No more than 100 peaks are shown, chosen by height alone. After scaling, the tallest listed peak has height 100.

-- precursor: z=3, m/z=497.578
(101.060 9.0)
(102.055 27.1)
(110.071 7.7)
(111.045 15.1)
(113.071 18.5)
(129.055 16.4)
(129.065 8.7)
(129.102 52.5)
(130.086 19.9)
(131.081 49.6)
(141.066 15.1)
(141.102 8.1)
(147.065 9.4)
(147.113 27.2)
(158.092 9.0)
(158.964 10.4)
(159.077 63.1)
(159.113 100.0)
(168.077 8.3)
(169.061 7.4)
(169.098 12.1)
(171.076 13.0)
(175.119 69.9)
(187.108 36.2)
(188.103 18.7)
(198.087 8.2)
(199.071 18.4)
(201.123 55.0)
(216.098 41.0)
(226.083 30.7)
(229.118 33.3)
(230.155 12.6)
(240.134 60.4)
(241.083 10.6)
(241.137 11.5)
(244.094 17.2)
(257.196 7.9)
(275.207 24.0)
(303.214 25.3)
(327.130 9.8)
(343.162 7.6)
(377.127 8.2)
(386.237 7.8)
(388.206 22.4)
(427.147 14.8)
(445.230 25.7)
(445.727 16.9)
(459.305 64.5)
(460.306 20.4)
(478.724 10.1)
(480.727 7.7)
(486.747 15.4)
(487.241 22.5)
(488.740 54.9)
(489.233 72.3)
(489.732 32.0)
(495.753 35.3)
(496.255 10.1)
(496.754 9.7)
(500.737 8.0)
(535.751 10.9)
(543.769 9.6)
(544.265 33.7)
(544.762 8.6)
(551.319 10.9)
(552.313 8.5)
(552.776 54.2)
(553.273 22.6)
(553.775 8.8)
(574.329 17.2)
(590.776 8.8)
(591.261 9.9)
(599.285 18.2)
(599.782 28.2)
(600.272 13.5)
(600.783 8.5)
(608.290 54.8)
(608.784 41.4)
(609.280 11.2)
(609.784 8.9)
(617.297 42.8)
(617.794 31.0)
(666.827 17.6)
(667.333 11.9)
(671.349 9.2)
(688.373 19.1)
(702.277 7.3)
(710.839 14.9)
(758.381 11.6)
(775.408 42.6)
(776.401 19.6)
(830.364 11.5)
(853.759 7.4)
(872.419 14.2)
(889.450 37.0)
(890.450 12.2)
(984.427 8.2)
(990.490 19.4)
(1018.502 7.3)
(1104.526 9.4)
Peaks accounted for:
mz,ion
175.119,y1+
303.214,y2+
459.305,y4+
230.155,y4++
574.329,y5+
688.373,y6+
775.408,y7+
388.206,y7++
889.450,y8+
445.230,y8++
990.490,y9+
495.753,y9++
1104.526,y10+
552.776,y10++
617.297,y11++
666.827,y12++
159.077,b2+
158.092,y1-NH3+
671.349,y6-NH3+
758.381,y7-NH3+
872.419,y8-NH3+
486.747,y9-H2O++
487.241,y9-NH3++
543.769,y10-H2O++
544.265,y10-NH3++
608.290,y11-H2O++
608.784,y11-NH3++
141.066,b2-H2O+
240.134,b3-H2O+
131.081,a2+
159.113,internal SV-CO
169.098,internal SV-H2O
187.108,internal SV
188.103,internal NT-CO
198.087,internal NT-H2O
201.123,internal VE-CO
216.098,internal NT
226.083,internal EN-H2O
229.118,internal VE
244.094,internal EN
343.162,internal VEN
102.055,E immonium
241.137,b3-H2O+ iso1
445.727,y8++ iso1
460.306,y4+ iso1
496.255,y9++ iso1
496.754,y9++ iso2
544.762,y10-NH3++ iso1
553.273,y10++ iso1
553.775,y10++ iso2
609.280,y11-NH3++ iso1
609.784,y11-NH3++ iso2
617.794,y11++ iso1
667.333,y12++ iso1
890.450,y8+ iso1
First choice: ASVENTNSNDGVKR
Assignment confidence: firm
Modified residues: none
Formula: C58H99N21O25
Share of listed intensity explained: 68%
Cleavages seen: 11 of 13
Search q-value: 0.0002
Protein: Complement C3 (LOC106605128, A0ABM3ETF7)
Location: 918-931
Species: Salmo salar
Order not fixed by the main ion series: A1-S2, G11-V12

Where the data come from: Species: Salmo salar. enzyme=trypsin. Instrument: Q Exactive; fragmentation: HCD.